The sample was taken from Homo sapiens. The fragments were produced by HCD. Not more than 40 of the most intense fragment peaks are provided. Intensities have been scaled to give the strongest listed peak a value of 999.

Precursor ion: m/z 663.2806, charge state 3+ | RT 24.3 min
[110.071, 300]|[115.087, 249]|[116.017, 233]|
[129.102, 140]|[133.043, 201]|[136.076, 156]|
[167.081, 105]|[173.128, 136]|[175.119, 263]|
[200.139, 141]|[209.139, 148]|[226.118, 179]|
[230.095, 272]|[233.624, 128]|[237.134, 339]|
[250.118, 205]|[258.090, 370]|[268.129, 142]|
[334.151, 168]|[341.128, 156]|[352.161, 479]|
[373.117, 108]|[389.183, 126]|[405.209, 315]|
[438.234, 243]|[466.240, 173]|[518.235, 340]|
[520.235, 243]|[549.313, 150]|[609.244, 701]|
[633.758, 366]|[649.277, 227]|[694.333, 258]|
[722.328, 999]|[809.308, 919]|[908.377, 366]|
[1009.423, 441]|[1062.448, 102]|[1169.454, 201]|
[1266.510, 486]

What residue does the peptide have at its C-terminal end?
Arginine (R)

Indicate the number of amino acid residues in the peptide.
The peptide is 16 residues long.

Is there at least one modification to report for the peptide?
Yes, report carbamidomethylation on C5, carbamidomethylation on C8 and carbamidomethylation on C11.

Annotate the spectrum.
imm. H at 110.071; imm. C(cam) at 133.043; y1 at 175.119; a2 at 209.139; PC(cam)-CO internal at 230.095; b2 at 237.134; PC(cam) internal at 258.090; b3-H2O at 334.151; b3 at 352.161; DPC(cam) internal at 373.117; y3 at 405.209; y4 at 520.235; b5 at 609.244; y10²⁺ at 633.758; y5 at 649.277; a6 at 694.333; b6 at 722.328; y6 at 809.308; y7 at 908.377; y8 at 1009.423; b9-H2O at 1062.448; y9 at 1169.454; y10 at 1266.510

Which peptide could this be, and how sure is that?
HVDPC(cam)LPC(cam)TVC(cam)EDTER (confidence 0.99)